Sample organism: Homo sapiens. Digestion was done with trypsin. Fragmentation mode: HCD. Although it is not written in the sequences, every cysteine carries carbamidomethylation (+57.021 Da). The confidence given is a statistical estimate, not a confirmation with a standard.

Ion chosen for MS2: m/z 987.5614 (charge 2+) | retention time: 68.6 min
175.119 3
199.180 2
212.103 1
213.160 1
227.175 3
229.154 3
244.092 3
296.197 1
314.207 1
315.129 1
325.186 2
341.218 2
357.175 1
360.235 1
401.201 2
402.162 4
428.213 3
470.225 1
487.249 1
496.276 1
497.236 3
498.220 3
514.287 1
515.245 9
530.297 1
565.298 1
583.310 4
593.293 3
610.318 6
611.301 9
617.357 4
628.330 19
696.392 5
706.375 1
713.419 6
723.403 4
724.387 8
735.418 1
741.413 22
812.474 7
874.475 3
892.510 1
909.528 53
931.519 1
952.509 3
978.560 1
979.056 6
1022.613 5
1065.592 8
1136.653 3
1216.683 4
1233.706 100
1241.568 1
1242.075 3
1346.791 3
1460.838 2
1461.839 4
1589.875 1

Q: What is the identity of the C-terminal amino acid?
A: R, that is, arginine.

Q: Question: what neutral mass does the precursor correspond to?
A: The m/z less the proton mass (1.00728), all multiplied by 2, is 1973.108 Da.

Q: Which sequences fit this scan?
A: ILSAENIPNLPPGGGLAGKR
P(correct): 0.99

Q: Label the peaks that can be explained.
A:
1233.71	y13
909.53	y10
741.41	b7
628.33	b6
611.30	b6-NH3
1065.59	b10
724.39	b7-NH3
812.47	y9
610.32	b6-H2O
713.42	a7
1022.61	y11
723.40	b7-H2O
402.16	internal-SAEN
617.36	y13++
1461.84	y15 M+1
1216.68	y13-NH3
1346.79	y14
874.48	y18++
1136.65	y12
175.12	y1
428.21	internal-AENI
227.18	b2
952.51	b9
244.09	internal-EN
325.19	internal-NIP
1460.84	y15
199.18	a2
401.20	internal-LSAE
212.10	internal-PN
514.29	b5
357.18	internal-ENI
1589.88	y16
496.28	b5-H2O
360.24	y3
314.21	b3
296.20	b3-H2O
315.13	internal-AEN
978.56	precursor-H2O++

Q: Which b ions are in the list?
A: b2, b3, b5, b6, b7, b9 and b10.

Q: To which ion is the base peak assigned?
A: m/z 1233.706 is assigned as y13, that is, the last 13 residues (PNLPPGGGLAGKR), charge 1+.

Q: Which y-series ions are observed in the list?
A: y1, y3, y9, y10, y11, y12, y13, y14, y15, y16 and y18.